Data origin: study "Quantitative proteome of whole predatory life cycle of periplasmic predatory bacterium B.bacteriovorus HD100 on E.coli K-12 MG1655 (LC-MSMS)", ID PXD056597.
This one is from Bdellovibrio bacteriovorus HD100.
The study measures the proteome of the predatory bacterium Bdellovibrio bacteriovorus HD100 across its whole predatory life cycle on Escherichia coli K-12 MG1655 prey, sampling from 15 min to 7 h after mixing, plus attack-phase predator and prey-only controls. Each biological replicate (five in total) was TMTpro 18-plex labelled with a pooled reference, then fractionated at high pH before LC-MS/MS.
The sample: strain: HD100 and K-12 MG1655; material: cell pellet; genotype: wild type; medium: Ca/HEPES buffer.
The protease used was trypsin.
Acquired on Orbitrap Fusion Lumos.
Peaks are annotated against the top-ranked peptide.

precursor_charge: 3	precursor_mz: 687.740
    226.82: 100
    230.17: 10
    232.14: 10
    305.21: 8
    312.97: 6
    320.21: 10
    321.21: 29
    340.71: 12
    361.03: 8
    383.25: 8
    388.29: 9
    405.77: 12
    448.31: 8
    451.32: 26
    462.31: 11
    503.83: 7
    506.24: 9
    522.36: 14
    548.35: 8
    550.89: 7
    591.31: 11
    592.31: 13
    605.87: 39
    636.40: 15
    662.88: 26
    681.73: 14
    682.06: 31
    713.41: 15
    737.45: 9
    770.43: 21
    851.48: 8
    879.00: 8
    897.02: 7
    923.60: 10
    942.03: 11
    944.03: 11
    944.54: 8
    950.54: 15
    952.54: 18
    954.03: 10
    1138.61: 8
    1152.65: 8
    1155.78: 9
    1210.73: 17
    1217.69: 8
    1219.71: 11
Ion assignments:
305.21 tag ion
340.71 b3-NH3++
405.77 b4++
451.32 y1
462.31 b5++
503.83 b6-H2O++
522.36 y2
548.35 b7++
605.87 b8++
636.40 y3
662.88 b9++
681.73 precursor-H2O+++
682.06 precursor-NH3+++
713.41 b10++
737.45 y4
770.43 b11++
851.48 y5
923.60 b5
1138.61 y8
1210.73 b8
Possible identities: {"[TMTpro]-RVHLITADNTNAK[TMTpro]": "high"}
Modified residues: a TMTpro tag on the N-terminus and a TMTpro tag on K13; Share of listed intensity explained: 46%; Taxon: Bdellovibrio bacteriovorus; Measured neutral mass: 2060.198 Da; Residues the ladder does not order: R1-L4, T6-A7